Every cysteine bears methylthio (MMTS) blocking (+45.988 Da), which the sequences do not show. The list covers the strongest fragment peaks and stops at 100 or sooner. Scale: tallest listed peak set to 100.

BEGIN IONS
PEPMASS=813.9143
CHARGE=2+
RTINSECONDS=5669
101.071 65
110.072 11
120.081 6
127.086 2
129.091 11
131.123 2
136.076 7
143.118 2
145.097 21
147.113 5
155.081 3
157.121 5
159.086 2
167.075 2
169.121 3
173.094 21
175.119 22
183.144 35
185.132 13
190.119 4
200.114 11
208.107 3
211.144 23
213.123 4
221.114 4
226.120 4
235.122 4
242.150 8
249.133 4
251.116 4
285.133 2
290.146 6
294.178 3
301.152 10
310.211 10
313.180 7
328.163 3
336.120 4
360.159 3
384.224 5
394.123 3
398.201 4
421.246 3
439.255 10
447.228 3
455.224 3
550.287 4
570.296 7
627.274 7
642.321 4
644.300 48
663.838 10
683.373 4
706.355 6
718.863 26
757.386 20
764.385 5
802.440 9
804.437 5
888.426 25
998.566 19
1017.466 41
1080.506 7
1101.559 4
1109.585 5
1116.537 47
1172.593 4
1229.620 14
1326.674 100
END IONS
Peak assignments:
101.07	immonium Q
145.10	a2
155.08	b2-H2O
173.09	b2
175.12	y1
211.14	PI internal
226.12	QP internal
290.15	y2
301.15	b3
310.21	PIV internal
360.16	VEM internal
398.20	b4
439.26	PIVE internal
570.30	PIVEM internal
627.27	y5-NH3
644.30	y5
663.84	y11++
718.86	y12-H2O++
757.39	y6
888.43	y7
1017.47	y8
1116.54	y9
1229.62	y10
1326.67	y11
Rank 1: TAQPIVEMLPQEDR
Probability: 0.99
Other contenders: none close
Modified residues: none | Chemical formula: C69H115N19O24S | Calculated monoisotopic mass: 1625.8083 Da | Mass error: +3.5 ppm | Matched intensity: 67% | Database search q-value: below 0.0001 | Protein match: MHC class I antigen (YF, Q6X3Y7) | Protein positions: 15-28 | Species: Gallus gallus | Precursor neutral mass: 1625.814 Da | Order not fixed by the main ion series: T1-A2, P10-E12

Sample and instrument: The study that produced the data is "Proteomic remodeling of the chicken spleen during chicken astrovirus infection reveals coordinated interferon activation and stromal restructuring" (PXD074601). In terms of species, the sample is from Gallus gallus. Sample details: strain: specific-pathogen-free White Leghorn; material: spleen; time: 4 days post-infection. Digestion: trypsin. Spectra were acquired on Q Exactive.